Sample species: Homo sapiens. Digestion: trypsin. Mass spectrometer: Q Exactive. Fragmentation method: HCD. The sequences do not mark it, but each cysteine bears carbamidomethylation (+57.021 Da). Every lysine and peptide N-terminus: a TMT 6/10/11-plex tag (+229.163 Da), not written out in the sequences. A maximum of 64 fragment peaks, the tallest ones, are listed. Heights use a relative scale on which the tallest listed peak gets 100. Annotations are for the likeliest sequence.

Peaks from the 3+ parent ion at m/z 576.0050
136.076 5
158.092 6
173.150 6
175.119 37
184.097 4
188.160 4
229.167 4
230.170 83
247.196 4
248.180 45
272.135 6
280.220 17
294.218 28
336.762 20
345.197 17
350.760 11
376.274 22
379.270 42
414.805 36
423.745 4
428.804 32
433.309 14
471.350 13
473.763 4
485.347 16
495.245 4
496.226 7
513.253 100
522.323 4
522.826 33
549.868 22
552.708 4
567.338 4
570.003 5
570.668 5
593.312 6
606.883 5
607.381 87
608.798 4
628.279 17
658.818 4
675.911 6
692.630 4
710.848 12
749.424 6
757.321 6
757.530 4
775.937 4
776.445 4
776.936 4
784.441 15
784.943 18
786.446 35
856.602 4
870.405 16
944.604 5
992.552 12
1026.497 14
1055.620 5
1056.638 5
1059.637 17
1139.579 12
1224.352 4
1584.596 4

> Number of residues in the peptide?
It contains 11 residues.

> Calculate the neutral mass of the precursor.
The expression (m/z − 1.00728) × 3 evaluates to 1724.993 Da.

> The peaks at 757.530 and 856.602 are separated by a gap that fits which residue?
Taking the difference yields 99.072, in agreement with valine (V), residue mass 99.068.

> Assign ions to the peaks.
175.119 y1 +R; 513.253 y4 +HSN; 628.279 y5 +D; 757.321 y6 +E; 870.405 y7 +I; 1026.497 y9 +GV; 1139.579 y10 +L; 294.218 b1++ +K; 350.760 b2++ +L; 757.530 b3 +G; 379.270 b3++; 856.602 b4 +V; 428.804 b4++; 485.347 b5++ +I; 549.868 b6++ +E; 607.381 b7++ +D; 675.911 b8++ +H; 776.445 b10++ +SN; 158.092 y1-NH3; 272.135 y2-NH3; 495.245 y4-H2O; 496.226 y4-NH3; 570.003 prec-H2O+++; 230.170 intact tag

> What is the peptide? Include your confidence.
KLGVIEDHSNR
Reliability: high, 99%

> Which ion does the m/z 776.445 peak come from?
That's b10++ at m/z 776.445, in other words the first 10 residues (KLGVIEDHSN), charge 2+.

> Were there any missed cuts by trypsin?
Total missed: 1 (after K1).

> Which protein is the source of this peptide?
Putative endoplasmin-like protein (HSP90B2P, Q58FF3), residues 150 to 160 (other genes whose proteins hold it: 1).

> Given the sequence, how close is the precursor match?
By calculation the m/z is 576.0052, which means an error of -0.4 ppm.